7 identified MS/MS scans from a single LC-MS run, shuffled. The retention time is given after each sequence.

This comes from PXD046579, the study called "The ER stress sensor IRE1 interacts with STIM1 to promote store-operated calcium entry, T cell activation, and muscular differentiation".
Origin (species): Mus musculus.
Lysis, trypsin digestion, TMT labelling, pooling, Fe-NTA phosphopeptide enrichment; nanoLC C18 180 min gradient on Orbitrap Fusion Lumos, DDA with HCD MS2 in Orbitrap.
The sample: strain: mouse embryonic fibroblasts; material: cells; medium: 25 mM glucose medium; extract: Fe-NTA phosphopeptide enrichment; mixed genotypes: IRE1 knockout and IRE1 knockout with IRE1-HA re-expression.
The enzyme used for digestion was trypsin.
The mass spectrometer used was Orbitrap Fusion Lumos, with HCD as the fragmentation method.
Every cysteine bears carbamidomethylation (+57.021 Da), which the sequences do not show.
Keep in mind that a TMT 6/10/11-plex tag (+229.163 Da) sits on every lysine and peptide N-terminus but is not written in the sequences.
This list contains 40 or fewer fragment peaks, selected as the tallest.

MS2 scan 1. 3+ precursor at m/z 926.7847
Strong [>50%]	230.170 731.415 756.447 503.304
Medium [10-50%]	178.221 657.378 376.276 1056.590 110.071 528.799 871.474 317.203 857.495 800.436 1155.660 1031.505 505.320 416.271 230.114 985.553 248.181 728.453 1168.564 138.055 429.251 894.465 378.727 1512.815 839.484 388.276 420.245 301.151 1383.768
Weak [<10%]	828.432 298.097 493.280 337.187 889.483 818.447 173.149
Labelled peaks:
110.071 imm(H)
230.114 internal-TQ
230.170 whole tag
298.097 internal-HC
301.151 internal-TQA
317.203 b1
376.276 y1
388.276 a2
416.271 b2
503.304 b3
505.320 y2
657.378 b5
728.453 a6
731.415 y4
756.447 b6
800.436 y5-H3PO4
839.484 b7-H2O
857.495 b7
871.474 y6-H3PO4
985.553 b8
1031.505 y7-H3PO4
1056.590 b9
1155.660 b10
1168.564 y8-H3PO4
1383.768 b12
1512.815 b13
Possible identities:
1. SVSPGVTQAVVEEHCAS(+79.97)PEEK (prob. 0.99)
Recorded at 118.5 min

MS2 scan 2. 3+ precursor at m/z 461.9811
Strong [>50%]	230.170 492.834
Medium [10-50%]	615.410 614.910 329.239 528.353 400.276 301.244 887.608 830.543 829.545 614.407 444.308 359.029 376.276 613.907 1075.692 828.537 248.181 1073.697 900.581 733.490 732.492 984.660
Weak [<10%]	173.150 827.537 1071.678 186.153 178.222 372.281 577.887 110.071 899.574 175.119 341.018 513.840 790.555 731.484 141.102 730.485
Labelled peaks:
230.170 whole tag
301.244 a1
329.239 b1
372.281 a2
376.276 y1
400.276 b2
444.308 y4^2
492.834 y5^2
528.353 y6^2
790.555 y3
887.608 y4
984.660 y5
Possible identities:
1. VAPPGKK (prob. 0.99)
Recorded at 70.7 min

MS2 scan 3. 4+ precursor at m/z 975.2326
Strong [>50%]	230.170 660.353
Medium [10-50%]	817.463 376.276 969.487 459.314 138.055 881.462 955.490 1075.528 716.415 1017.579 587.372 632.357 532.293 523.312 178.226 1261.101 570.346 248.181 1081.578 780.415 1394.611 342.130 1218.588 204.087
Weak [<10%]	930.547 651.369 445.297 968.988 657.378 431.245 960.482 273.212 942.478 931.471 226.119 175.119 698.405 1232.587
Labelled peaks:
226.119 internal-QP
230.170 whole tag
376.276 y1
431.245 b2
445.297 internal-SK
459.314 y2-CH4SO
523.312 y2
532.293 b3
570.346 internal-KPD
587.372 y3-CH4SO
632.357 a4
651.369 y3
657.378 internal-SKPD
660.353 b4
716.415 y4-CH4SO
780.415 y4
817.463 y5-CH4SO
881.462 y5
930.547 y6-CH4SO
931.471 b7
960.482 b14-H2O^2
969.487 b14^2
1017.579 y7-CH4SO
1075.528 b16^2
1081.578 y7
1232.587 b20^2
1261.101 b21^2
1394.611 b11
Possible identities:
1. SNTQPSSCSSEVSKPDGAGEGPAQSLTEQM(+15.99)K (prob. 0.99)
Recorded at 102.7 min

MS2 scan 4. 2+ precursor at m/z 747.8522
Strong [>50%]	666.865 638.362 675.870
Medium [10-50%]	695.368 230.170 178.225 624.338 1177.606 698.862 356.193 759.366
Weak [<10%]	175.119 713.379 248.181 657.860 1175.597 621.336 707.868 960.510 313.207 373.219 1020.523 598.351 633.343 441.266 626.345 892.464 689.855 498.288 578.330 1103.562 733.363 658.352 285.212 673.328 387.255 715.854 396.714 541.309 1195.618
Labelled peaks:
175.119 y1
230.170 whole tag
356.193 y3-NH3
373.219 y3
441.266 b2-CH4SO
498.288 b3-CH4SO
541.309 y5
621.336 y6-NH3
626.345 b4-CH4SO
638.362 y6
673.328 b4-NH3
698.862 prec-H3PO4^2
715.854 prec-CH4SO^2
759.366 b5-H3PO4
892.464 y9-H3PO4
1020.523 y10-H3PO4
Possible identities:
1. M(+15.99)QGQS(+79.97)PPAPTR (prob. 0.99)
Recorded at 41.0 min

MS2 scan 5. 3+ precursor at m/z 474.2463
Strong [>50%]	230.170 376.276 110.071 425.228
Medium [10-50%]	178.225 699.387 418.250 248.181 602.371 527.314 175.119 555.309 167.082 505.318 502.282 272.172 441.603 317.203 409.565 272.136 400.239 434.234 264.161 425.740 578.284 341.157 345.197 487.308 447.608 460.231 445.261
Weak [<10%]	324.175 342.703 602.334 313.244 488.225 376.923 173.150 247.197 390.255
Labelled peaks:
110.071 imm(H)
230.170 whole tag
317.203 b1
376.276 y1
390.255 a2
400.239 b2-H2O
418.250 b2
487.308 y2-H2O
505.318 y2
527.314 a3
555.309 b3
602.371 y3
Possible identities:
1. STHPS(+79.97)PEK (prob. 0.99)
Recorded at 40.8 min

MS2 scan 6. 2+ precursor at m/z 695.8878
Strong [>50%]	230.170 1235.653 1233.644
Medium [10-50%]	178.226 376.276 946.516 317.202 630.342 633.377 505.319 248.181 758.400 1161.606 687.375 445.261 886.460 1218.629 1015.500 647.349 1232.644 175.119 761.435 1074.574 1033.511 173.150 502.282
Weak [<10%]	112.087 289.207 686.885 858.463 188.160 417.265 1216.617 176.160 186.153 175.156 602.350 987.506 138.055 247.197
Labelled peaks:
230.170 whole tag
289.207 a1
317.202 b1
376.276 y1
417.265 a2
445.261 b2
502.282 b3
505.319 y2
602.350 a4
630.342 b4
633.377 y3
686.885 prec-H2O^2
687.375 prec-NH3^2
758.400 b5
761.435 y4
858.463 a6
886.460 b6
946.516 y6
987.506 a7
1015.500 b7
1074.574 y7
Possible identities:
1. SQGQQQEK (prob. 0.99)
Recorded at 24.2 min

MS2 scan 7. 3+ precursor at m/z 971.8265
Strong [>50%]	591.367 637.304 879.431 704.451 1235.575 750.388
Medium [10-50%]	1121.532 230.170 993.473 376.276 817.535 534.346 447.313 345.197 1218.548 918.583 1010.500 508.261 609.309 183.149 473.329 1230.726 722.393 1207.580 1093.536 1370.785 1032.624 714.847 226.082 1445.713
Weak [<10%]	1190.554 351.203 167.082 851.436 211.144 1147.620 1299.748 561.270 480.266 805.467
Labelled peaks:
183.149 internal-PL-CO
211.144 internal-PL
230.170 whole tag
345.197 b1
376.276 y1
447.313 y2
480.266 a2
508.261 b2
534.346 y3
591.367 y4
609.309 a3
637.304 b3
704.451 y5
722.393 a4
750.388 b4
817.535 y6
851.436 a5
879.431 b5
918.583 y7
993.473 b6
1032.624 y8
1093.536 a7
1121.532 b7
1207.580 a8
1218.548 b8-NH3
1230.726 y10
1235.575 b8
1299.748 y11-H3PO4
1370.785 y12-H3PO4
1445.713 b10
Possible identities:
1. DYEIENQNPLAS(+79.97)PTNTLLGSAK (prob. 0.98)
Recorded at 183.4 min